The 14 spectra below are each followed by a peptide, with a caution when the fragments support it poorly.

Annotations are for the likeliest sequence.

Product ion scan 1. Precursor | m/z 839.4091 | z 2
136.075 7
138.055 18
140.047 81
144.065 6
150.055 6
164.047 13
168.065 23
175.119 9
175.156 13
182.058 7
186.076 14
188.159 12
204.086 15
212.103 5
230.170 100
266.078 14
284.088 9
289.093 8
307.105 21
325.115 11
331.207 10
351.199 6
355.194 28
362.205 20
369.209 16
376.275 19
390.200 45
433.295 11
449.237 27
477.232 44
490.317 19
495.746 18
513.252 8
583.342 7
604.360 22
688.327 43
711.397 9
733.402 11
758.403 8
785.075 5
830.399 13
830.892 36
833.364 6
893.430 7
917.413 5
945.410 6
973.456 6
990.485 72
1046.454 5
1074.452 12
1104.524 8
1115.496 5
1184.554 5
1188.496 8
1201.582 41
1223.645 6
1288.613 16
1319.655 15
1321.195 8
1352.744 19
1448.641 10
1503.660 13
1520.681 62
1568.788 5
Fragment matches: 230.170 = tag ion, 990.485 = y7, 390.200 = b1, 477.232 = b2, 688.327 = b4, 1201.582 = y9, 830.892 = p-NH3 2+, 449.237 = a2, 604.360 = y4, 362.205 = a1, 490.317 = y3, 376.275 = y1, 495.746 = y7 2+, 1288.613 = y10, 830.399 = p-H2O 2+, 1074.452 = b7, 433.295 = y2, 733.402 = y5, 1188.496 = b8, 1104.524 = y8, 893.430 = y6, 945.410 = b6, 973.456 = y7-NH3, 1046.454 = a7, 212.103 = internal PN, 917.413 = a6, 1184.554 = y9-NH3
Best candidate: (tmt)-C(cam)SPNPC(cam)ENGGK(tmt)
Confidence: confident, 99%

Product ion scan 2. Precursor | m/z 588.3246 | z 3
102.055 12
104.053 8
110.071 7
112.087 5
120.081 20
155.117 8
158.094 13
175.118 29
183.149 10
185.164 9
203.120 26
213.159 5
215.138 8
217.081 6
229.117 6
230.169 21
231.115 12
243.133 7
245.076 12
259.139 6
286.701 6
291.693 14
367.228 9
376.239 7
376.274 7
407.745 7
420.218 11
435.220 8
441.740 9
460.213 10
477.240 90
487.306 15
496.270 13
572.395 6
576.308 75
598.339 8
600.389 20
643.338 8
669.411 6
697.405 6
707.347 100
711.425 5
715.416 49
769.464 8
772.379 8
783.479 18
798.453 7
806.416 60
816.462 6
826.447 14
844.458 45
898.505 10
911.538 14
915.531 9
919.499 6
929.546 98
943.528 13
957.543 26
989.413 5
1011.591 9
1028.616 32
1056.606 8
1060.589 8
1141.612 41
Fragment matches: 707.347 = y7, 929.546 = a6, 477.240 = y5, 576.308 = y6, 806.416 = y8, 715.416 = b4, 844.458 = b5, 1028.616 = a7, 175.118 = y1, 957.543 = b6, 203.120 = internal VM-CO, 230.169 = tag ion, 600.389 = b3, 487.306 = b2, 826.447 = b5-H2O, 291.693 = b3-H2O 2+, 158.094 = y1-NH3, 231.115 = internal VM, 102.055 = a1, 245.076 = internal DE, 420.218 = y4, 460.213 = y5-NH3, 185.164 = internal IV-CO, 104.053 = M immonium, 1056.606 = b7, 215.138 = internal EI-CO, 243.133 = internal EI, 229.117 = internal ID, 259.139 = y2-NH3, 816.462 = a5, 572.395 = a3, 217.081 = internal DE-CO, 919.499 = y9, 697.405 = b4-H2O, 213.159 = internal IV, 112.087 = R-NH3 immonium
Best candidate: EK(tmt)IDEIVMVGGSTR
Confidence: confident, 99%

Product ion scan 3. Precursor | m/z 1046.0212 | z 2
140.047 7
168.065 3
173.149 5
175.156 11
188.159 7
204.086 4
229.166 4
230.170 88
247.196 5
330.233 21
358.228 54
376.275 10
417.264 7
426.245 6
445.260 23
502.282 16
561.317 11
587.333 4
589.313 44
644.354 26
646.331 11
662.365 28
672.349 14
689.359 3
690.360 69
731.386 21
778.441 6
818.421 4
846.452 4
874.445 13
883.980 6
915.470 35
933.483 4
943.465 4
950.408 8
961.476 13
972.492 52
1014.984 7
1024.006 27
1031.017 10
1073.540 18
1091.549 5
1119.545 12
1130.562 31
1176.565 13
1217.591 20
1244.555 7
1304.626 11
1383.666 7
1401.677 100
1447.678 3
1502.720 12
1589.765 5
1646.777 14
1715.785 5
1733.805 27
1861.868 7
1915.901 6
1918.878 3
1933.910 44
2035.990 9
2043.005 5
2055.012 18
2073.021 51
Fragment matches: 1401.677 = y14, 230.170 = tag ion, 690.360 = b5, 358.228 = b1, 972.492 = y9, 589.313 = b4, 915.470 = y8, 1130.562 = y11, 662.365 = a5, 1733.805 = y18, 644.354 = y5, 445.260 = b2, 731.386 = y6, 330.233 = a1, 1217.591 = y12, 1073.540 = y10, 502.282 = b3, 672.349 = b5-H2O, 1646.777 = y17, 961.476 = b8, 874.445 = b7, 1176.565 = b11, 1119.545 = b10, 1502.720 = y15, 1304.626 = y13, 561.317 = a4, 376.275 = y1, 417.264 = a2, 1383.666 = y14-H2O, 1589.765 = y16, 1091.549 = a10, 846.452 = a7, 587.333 = y4, 933.483 = a8, 818.421 = y7, 943.465 = b8-H2O, 1447.678 = b14
Best candidate: (tmt)-QSGSTPSSGTGPSSGN(-nh3)GGK(tmt)
Confidence: leaning, 70%

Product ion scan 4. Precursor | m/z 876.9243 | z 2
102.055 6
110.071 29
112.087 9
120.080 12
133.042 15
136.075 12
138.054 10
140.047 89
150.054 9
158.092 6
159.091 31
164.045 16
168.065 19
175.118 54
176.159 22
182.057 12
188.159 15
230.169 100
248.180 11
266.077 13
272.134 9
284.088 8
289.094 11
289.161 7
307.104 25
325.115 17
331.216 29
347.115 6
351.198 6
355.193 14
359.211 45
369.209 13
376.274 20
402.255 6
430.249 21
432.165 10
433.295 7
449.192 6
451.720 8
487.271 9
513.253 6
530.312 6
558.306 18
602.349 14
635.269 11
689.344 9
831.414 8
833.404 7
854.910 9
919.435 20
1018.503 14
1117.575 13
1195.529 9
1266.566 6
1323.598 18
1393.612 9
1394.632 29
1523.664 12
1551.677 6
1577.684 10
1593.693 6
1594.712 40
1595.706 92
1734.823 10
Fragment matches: 230.169 = tag ion, 175.118 = y1, 359.211 = b1, 159.091 = W immonium, 331.216 = a1, 430.249 = b2, 919.435 = b7, 558.306 = b4, 133.042 = C(cam) immonium, 1018.503 = b8, 1117.575 = b9, 635.269 = y4, 432.165 = y3-NH3, 487.271 = b3, 272.134 = y2-NH3, 112.087 = R-NH3 immonium, 689.344 = b5, 289.161 = y2, 833.404 = y6, 449.192 = y3, 402.255 = a2, 102.055 = E immonium, 158.092 = y1-NH3, 530.312 = a4
Best candidate: (tmt)-EAGAMTEVVWC(cam)NR with an M+1 precursor
Confidence: confident, 99%

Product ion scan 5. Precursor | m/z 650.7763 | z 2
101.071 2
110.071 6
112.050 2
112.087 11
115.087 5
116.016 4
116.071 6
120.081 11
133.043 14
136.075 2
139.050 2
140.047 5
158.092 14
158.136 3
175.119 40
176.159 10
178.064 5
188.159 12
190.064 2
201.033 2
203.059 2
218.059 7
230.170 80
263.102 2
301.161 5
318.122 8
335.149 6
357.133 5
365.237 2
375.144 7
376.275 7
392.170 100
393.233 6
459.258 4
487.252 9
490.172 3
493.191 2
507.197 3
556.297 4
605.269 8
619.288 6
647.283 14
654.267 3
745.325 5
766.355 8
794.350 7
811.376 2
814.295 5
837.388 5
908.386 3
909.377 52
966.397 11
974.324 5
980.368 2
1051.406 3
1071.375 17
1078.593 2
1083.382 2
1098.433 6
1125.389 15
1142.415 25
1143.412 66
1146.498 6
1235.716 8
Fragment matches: 392.170 = y3, 230.170 = tag ion, 909.377 = b5, 175.119 = y1, 133.043 = C(cam) immonium, 647.283 = b3, 158.092 = y1-NH3, 120.081 = F immonium, 966.397 = b6, 112.087 = R-NH3 immonium, 487.252 = b2, 318.122 = y2-NH3, 766.355 = a4, 218.059 = internal GC(cam), 794.350 = b4, 375.144 = y3-NH3, 619.288 = a3, 335.149 = y2, 974.324 = y7, 814.295 = y6, 459.258 = a2, 507.197 = y4, 654.267 = y5, 490.172 = y4-NH3, 263.102 = internal FD, 190.064 = internal GC(cam)-CO
Best candidate: (tmt)-PC(cam)C(cam)FDGC(cam)R
Confidence: confident, 99%

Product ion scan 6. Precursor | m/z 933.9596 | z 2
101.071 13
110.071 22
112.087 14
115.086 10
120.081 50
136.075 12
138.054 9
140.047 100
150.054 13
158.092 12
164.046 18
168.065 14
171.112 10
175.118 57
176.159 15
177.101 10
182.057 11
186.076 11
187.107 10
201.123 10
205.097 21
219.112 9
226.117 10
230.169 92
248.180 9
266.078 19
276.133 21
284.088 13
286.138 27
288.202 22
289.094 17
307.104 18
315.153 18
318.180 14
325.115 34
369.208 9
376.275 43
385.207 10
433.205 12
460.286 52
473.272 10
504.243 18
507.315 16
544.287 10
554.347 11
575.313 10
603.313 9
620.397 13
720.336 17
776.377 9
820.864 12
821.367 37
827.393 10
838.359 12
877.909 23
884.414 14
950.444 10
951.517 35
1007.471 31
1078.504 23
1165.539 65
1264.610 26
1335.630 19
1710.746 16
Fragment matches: 1165.539 = y12, 175.118 = y1, 460.286 = y4, 120.081 = F immonium, 1007.471 = y10, 286.138 = internal DLG, 1264.610 = y13, 1078.504 = y11, 288.202 = y2, 276.133 = internal GFA, 1335.630 = y14, 504.243 = y10 2+, 884.414 = y18 2+, 318.180 = internal LGF, 112.087 = R-NH3 immonium, 433.205 = internal DLGF, 158.092 = y1-NH3, 385.207 = b4, 575.313 = y5, 950.444 = y9, 187.107 = a2, 603.313 = b6, 776.377 = y7
Best candidate: VDLGFAVSAGSSNSDATLR
Confidence: confident, 99%

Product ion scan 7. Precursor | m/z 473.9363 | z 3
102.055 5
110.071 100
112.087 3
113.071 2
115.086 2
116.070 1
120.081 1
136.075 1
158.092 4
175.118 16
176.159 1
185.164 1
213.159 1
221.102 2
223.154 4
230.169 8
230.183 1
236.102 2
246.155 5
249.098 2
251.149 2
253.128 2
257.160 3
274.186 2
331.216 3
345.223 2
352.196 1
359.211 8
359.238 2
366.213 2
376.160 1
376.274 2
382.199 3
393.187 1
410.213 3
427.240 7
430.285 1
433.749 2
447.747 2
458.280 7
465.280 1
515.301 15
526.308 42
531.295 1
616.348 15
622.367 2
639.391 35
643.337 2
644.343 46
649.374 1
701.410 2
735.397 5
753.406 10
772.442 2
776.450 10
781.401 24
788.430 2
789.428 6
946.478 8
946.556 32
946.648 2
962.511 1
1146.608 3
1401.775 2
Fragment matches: 110.071 = H immonium, 644.343 = b4, 526.308 = y4, 639.391 = y5, 781.401 = b5, 175.118 = y1, 616.348 = a4, 515.301 = b3, 776.450 = y6, 753.406 = a5, 230.169 = tag ion, 359.211 = b1, 458.280 = b2, 427.240 = y3, 102.055 = E immonium, 158.092 = y1-NH3, 223.154 = internal HL-CO, 257.160 = y2-NH3, 1146.608 = b8, 410.213 = y3-NH3, 382.199 = b5-H2O 2+, 112.087 = R-NH3 immonium, 331.216 = a1, 251.149 = internal HL, 253.128 = internal VH(ox), 622.367 = y5-NH3, 274.186 = y2, 366.213 = internal LVH(ox), 447.747 = b6 2+, 531.295 = y9 2+, 430.285 = a2, 962.511 = y8, 352.196 = internal VH(ox)V, 213.159 = internal LV, 465.280 = internal LVH(ox)V, 185.164 = internal LV-CO
Best candidate: (tmt)-EVGEHLVH(ox)VR
Confidence: fairly confident, 90%

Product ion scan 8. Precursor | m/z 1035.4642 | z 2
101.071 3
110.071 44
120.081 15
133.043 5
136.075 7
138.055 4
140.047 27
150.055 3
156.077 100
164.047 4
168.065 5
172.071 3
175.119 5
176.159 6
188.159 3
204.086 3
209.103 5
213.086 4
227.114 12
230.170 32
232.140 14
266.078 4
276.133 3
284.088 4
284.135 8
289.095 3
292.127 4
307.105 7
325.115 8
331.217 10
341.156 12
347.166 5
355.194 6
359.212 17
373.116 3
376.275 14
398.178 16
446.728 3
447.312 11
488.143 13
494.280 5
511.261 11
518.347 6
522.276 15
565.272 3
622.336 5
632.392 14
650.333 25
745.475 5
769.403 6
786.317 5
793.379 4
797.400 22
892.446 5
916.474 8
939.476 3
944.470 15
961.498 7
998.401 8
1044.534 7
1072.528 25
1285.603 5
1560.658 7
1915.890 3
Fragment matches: 156.077 = y1, 110.071 = H immonium, 230.170 = tag ion, 650.333 = b3, 1072.528 = b6, 797.400 = b4, 359.212 = b1, 398.178 = y5, 120.081 = F immonium, 944.470 = b5, 522.276 = b2, 488.143 = internal PDC(cam)D, 341.156 = y4, 227.114 = y2, 511.261 = y6, 331.217 = a1, 916.474 = a5, 284.135 = y3, 998.401 = y10, 136.075 = Y immonium, 1044.534 = a6, 769.403 = a4, 786.317 = y8, 133.043 = C(cam) immonium, 209.103 = y2-H2O, 494.280 = a2, 622.336 = a3, 213.086 = internal PD, 292.127 = internal YQ, 276.133 = internal QF, 373.116 = internal PDC(cam), 172.071 = internal GGG, 101.071 = Q immonium
Best candidate: (tmt)-EYQFFQPDC(cam)DLGGGAH
Confidence: confident, 99%

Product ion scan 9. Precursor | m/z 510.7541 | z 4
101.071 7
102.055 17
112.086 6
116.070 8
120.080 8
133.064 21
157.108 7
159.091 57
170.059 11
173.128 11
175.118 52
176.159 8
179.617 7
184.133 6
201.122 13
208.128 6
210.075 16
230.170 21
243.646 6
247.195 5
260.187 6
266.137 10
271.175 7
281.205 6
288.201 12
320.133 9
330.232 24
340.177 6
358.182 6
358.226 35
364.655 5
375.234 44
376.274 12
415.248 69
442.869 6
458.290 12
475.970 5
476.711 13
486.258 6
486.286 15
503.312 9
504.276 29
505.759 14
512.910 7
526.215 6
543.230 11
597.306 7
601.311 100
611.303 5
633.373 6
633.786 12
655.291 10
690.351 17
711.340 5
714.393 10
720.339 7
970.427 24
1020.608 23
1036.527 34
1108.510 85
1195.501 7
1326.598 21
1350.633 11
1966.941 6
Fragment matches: 601.311 = b4, 1108.510 = b8, 415.248 = b2, 159.091 = W immonium, 175.118 = y1, 375.234 = y3, 358.226 = b1, 504.276 = y4, 330.232 = a1, 1326.598 = y10, 230.170 = tag ion, 690.351 = y5, 102.055 = E immonium, 486.286 = b3, 201.122 = internal SI, 458.290 = a3, 288.201 = y2, 543.230 = y8 2+, 1350.633 = b10, 173.128 = internal SI-CO, 714.393 = b5, 655.291 = y10-NH3 2+, 720.339 = y11 2+, 157.108 = y1-H2O, 271.175 = y2-NH3, 1195.501 = y9-H2O, 101.071 = Q immonium, 112.086 = R-NH3 immonium, 711.340 = y11-H2O 2+
Best candidate: (tmt)-QGADILQDLEWESIR with a calcium ion in place of two protons (+37.947 Da); the site is not settled
Confidence: fairly confident, 90%

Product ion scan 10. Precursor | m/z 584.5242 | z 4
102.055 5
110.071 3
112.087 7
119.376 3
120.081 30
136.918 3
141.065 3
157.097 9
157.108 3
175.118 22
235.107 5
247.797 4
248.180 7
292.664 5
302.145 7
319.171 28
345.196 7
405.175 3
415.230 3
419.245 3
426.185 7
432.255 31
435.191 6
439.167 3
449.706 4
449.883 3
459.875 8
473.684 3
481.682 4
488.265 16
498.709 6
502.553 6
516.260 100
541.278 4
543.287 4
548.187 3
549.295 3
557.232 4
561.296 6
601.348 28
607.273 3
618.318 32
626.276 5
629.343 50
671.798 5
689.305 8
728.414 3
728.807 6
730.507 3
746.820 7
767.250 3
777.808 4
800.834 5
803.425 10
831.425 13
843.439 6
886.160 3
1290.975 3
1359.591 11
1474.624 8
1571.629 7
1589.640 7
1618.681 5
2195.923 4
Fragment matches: 516.260 = b3, 629.343 = b4, 618.318 = y6, 432.255 = y4, 120.081 = F immonium, 319.171 = y3, 601.348 = a4, 175.118 = y1, 488.265 = a3, 831.425 = y9, 1359.591 = y13-H2O, 157.097 = internal GV, 1474.624 = y14-H2O, 689.305 = y13 2+, 1589.640 = y15-H2O, 746.820 = y14 2+, 112.087 = R-NH3 immonium, 345.196 = b1, 302.145 = y3-NH3, 843.439 = b6, 561.296 = y5, 1618.681 = b13, 102.055 = E immonium, 543.287 = y5-H2O, 557.232 = y11-H2O 2+, 728.414 = b5, 157.108 = y1-H2O, 415.230 = y4-NH3
Best candidate: (tmt)-DGNLVDDFVFDGGVGEIGSR, carrying a calcium ion in place of two protons (+37.947 Da) at an undetermined site
Confidence: fairly confident, 90%

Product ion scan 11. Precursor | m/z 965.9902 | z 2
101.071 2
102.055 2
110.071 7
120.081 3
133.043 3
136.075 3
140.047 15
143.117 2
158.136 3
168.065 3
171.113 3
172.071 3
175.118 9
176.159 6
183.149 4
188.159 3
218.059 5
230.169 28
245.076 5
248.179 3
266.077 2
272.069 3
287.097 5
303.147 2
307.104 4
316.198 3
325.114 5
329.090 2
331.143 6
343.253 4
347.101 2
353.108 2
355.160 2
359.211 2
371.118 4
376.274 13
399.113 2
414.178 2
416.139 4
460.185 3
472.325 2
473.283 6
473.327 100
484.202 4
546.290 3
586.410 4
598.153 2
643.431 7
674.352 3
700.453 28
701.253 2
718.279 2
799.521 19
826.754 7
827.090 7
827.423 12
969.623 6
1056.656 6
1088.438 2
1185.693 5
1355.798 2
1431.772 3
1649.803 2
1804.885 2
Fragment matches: 473.327 = y2, 230.169 = tag ion, 700.453 = y5, 799.521 = y6, 376.274 = y1, 643.431 = y4, 969.623 = y8, 1056.656 = y9, 331.143 = internal C(cam)GI, 218.059 = internal C(cam)G, 287.097 = b3, 1185.693 = y10, 245.076 = internal DE, 586.410 = y3, 416.139 = b4, 133.043 = C(cam) immonium, 172.071 = b2, 171.113 = internal GI, 460.185 = internal EC(cam)GI, 329.090 = internal EC(cam)G-H2O, 143.117 = internal GI-CO, 1355.798 = y12, 347.101 = internal EC(cam)G, 102.055 = E immonium, 399.113 = b4-NH3
Best candidate: GNDEC(cam)GIESGIVGGLPK(tmt)
Confidence: confident, 99%

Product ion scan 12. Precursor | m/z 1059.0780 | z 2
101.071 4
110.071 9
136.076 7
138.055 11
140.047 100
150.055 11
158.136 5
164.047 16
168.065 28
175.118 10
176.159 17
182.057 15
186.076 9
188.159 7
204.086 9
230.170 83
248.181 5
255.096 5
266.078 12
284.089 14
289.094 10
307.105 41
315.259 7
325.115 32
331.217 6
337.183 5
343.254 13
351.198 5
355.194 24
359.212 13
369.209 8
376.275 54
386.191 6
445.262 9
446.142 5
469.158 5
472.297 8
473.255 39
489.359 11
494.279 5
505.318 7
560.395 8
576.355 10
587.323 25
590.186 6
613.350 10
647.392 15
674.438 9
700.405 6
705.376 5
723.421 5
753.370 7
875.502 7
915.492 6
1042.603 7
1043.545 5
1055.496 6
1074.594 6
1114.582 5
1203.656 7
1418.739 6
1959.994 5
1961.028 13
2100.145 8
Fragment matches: 230.170 = tag ion, 376.275 = y1, 587.323 = b3, 647.392 = y4, 343.254 = b1, 576.355 = y3, 472.297 = b2, 315.259 = a1, 875.502 = y6, 505.318 = y2, 915.492 = b6, 1074.594 = y8, 700.405 = b4, 1043.545 = b7, 1114.582 = b8, 101.071 = Q immonium
Best candidate: (tmt)-IEDLSQQAQVQ(deam)AAEK(tmt)
Confidence: fairly confident, 95%

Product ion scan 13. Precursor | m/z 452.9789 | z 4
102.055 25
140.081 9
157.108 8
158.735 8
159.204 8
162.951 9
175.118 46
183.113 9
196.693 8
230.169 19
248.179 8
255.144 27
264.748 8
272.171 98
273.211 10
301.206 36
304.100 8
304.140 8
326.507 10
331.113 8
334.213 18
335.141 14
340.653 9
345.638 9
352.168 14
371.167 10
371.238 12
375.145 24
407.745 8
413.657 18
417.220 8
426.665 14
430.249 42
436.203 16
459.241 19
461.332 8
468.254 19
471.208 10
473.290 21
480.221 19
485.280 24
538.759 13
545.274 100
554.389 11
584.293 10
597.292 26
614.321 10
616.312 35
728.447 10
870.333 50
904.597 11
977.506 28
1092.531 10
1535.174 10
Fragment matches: 545.274 = b3, 272.171 = y2, 870.333 = b6, 175.118 = y1, 430.249 = b2, 301.206 = b1, 616.312 = b4, 255.144 = y2-NH3, 597.292 = y10 2+, 102.055 = E immonium, 485.280 = y4, 230.169 = tag ion, 468.254 = y4-NH3, 371.238 = y3, 1092.531 = y9, 614.321 = y5, 273.211 = a1, 157.108 = y1-H2O
Best candidate: (tmt)-AEDATDVILENVPR + a calcium ion in place of two protons (+37.947 Da) (site open)
Confidence: fairly confident, 90%

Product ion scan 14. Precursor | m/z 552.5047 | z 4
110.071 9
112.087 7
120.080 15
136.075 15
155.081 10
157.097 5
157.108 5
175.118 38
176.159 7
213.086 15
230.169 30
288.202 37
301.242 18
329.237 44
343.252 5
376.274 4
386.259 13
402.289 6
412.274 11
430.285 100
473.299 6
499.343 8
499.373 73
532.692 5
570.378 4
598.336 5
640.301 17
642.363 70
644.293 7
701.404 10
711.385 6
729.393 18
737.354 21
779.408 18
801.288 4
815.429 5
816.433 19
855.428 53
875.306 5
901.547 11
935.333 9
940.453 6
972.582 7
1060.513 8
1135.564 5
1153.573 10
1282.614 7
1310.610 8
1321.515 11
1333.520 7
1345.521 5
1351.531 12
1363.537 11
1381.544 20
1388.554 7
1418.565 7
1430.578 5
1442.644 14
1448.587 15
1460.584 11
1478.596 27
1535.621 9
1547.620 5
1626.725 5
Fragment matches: 430.285 = b2, 642.363 = b4, 329.237 = b1, 175.118 = y1, 230.169 = tag ion, 1478.596 = y12, 737.354 = y6, 1381.544 = y11, 729.393 = b5, 301.242 = a1, 640.301 = y5, 213.086 = internal PD, 136.075 = Y immonium, 120.080 = F immonium, 1363.537 = y11-H2O, 412.274 = b2-H2O, 1460.584 = y12-H2O, 701.404 = a5, 155.081 = internal PG, 1310.610 = b10, 499.343 = a3, 112.087 = R-NH3 immonium, 1282.614 = a10, 402.289 = a2, 711.385 = b5-H2O, 157.108 = y1-H2O, 532.692 = y8 2+, 1547.620 = y13-H2O
Best candidate: (tmt)-VTPDSPGFIEC(cam)PSYSQR, carrying a calcium ion in place of two protons (+37.947 Da) at an undetermined site
Confidence: fairly confident, 90%

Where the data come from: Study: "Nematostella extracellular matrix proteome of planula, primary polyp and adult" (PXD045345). Taxon: Nematostella vectensis. Mesoglea decellularized with N-lauryl-sarcosinate and water washes; proteins solubilized in 1 M DTT at 90 °C, TCA precipitated, SP3 trypsin digestion, TMT10plex labelling pooled as TMT9plex, offline high pH RP fractionation, LC-MS/MS on Q Exactive. Digestion protease: trypsin. MS/MS acquired on Q Exactive.